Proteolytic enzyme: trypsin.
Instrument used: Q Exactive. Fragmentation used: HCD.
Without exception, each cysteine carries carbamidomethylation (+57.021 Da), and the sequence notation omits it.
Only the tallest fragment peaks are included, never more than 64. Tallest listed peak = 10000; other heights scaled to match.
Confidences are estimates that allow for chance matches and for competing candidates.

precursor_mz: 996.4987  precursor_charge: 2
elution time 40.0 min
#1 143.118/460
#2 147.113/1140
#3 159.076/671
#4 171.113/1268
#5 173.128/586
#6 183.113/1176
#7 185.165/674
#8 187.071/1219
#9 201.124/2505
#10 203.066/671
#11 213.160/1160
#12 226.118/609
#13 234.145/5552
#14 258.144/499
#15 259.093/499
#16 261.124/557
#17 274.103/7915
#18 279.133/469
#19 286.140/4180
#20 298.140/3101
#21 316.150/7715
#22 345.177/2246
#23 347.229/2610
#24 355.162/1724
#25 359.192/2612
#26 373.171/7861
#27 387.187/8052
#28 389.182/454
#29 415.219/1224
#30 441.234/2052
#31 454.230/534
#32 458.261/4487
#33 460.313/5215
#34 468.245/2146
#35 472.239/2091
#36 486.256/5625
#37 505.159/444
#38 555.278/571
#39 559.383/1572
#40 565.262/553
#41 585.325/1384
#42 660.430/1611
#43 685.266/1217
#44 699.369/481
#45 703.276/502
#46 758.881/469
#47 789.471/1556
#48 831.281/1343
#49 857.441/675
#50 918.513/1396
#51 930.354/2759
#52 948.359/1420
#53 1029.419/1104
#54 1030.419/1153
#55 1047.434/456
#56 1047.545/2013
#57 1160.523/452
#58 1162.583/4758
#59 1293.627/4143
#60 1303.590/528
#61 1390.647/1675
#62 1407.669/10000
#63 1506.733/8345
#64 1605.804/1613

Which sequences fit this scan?
#1 LSDAVVNMDEEETVLLSK | 99%

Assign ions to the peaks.
143.12 internal AV-CO, 147.11 y1+, 159.08 internal DA-CO, 171.11 internal AV, 173.13 a2+, 183.11 b2-H2O+, 185.17 internal VL-CO, 187.07 internal DA, 201.12 b2+, 203.07 internal SD, 213.16 internal VL, 234.15 y2+, 259.09 internal EE, 274.10 internal SDA, 286.14 internal DAV, 298.14 b3-H2O+, 316.15 b3+, 347.23 y3+, 359.19 a4+, 373.17 internal SDAV, 387.19 b4+, 458.26 a5+, 460.31 y4+, 468.25 b5-H2O+, 486.26 b5+, 505.16 internal MDEE, 559.38 y5+, 585.33 b6+, 660.43 y6+, 699.37 b7+, 789.47 y7+, 918.51 y8+, 1162.58 y10+, 1293.63 y11+, 1390.65 y12-NH3+, 1407.67 y12+, 1506.73 y13+, 1605.80 y14+

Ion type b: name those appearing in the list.
b2, b3, b4, b5, b6 and b7.

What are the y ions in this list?
y1, y2, y3, y4, y5, y6, y7, y8, y10, y11, y12, y13 and y14.

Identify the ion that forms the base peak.
Ion: y12+. m/z: 1407.669. Corresponds to the last 12 residues (NMDEEETVLLSK), charge 1+.

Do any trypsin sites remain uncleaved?
None present.